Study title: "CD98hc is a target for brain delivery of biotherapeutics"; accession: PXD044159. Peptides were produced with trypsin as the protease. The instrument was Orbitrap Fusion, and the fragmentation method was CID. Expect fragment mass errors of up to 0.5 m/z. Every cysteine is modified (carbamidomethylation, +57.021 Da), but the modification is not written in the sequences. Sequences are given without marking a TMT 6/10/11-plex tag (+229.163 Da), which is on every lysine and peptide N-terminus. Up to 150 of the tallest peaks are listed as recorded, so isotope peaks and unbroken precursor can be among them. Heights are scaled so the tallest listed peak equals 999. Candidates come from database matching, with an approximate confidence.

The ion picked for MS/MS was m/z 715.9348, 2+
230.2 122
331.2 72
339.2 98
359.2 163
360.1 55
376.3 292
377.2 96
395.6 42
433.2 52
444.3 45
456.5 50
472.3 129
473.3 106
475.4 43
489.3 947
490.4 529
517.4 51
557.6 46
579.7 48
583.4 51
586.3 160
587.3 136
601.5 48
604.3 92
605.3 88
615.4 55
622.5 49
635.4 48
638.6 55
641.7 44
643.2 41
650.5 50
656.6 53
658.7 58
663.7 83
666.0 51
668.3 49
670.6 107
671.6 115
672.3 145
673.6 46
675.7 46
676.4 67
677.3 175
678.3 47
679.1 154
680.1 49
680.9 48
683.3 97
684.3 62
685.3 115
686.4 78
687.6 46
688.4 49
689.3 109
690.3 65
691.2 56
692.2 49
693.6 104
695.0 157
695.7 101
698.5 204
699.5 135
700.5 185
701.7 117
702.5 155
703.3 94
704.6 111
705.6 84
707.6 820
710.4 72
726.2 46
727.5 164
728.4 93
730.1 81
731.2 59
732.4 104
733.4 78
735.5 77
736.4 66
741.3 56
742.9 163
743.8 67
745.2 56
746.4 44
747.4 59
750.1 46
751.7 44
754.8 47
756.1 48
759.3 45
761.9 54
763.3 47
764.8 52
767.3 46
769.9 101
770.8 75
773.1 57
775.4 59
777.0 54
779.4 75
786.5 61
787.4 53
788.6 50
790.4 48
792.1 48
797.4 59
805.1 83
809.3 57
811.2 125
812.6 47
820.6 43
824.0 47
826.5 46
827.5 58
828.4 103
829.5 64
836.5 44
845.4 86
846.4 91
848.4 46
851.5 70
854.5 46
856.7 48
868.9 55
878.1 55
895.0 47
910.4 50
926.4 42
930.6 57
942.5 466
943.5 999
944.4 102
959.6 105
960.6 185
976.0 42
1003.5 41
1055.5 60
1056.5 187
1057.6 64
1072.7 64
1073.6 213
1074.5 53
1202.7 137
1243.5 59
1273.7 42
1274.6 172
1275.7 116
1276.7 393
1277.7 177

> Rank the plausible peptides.
EINLQDIK (high)

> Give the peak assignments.
y1 (376.3), y2 (489.3), y3 (604.3), y4 (732.4), y5 (845.4), y6 (959.6), y7 (1072.7), b1 (359.2), b2 (472.3), b3 (586.3), b6 (942.5), b7 (1055.5), y5-NH3 (828.4), a1 (331.2), a2 (444.3), b1 isotope (360.1), y1 isotope (377.2), y5-NH3 isotope (829.5)